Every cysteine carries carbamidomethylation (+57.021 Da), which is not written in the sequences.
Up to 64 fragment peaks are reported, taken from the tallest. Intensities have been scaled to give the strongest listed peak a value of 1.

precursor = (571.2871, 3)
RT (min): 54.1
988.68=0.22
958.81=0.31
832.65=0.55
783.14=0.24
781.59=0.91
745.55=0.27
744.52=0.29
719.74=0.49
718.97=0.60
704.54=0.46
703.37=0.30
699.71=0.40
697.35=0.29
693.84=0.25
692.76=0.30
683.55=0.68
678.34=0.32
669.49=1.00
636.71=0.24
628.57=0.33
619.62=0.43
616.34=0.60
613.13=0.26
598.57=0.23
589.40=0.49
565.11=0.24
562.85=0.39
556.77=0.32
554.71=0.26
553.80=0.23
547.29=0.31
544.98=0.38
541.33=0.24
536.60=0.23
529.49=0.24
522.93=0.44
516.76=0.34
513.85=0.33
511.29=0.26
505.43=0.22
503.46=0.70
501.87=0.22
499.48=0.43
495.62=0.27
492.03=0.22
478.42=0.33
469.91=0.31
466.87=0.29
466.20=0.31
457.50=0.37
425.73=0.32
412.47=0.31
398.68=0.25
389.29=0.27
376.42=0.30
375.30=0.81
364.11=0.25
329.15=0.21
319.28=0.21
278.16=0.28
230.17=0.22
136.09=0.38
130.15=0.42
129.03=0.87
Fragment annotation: {"Y immonium": 136.09, "y2": 278.16, "b3": 329.15, "y3": 375.30, "b14+++": 522.93, "b5": 589.40, "b12++": 669.49, "y12++": 692.76, "b6": 704.54, "y7": 781.59, "b7": 832.65, "b9": 988.68}
Assignment: DGRFIDKVGAYDPMK
How sure: firm, 99%
Mods: none; Mass error: -0.3 ppm; Source protein: Small ribosomal subunit protein bS16 (rpsP, A9W0G1); Location: 30-44; Order not shown by the fragments: D1-R3, F4-I5, A10-D12

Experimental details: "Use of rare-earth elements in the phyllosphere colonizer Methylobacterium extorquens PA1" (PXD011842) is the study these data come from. The sample was prepared from Methylorubrum extorquens PA1. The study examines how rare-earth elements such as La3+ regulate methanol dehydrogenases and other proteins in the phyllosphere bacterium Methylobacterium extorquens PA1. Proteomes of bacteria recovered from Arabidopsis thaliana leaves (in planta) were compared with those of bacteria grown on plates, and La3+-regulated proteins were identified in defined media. Recorded for this sample: strain: PA1; material: bacterial cells. Protease used: trypsin. Peptides were fragmented with HCD and the spectra were recorded on Orbitrap Fusion. Fragment tolerance: 0.5 m/z.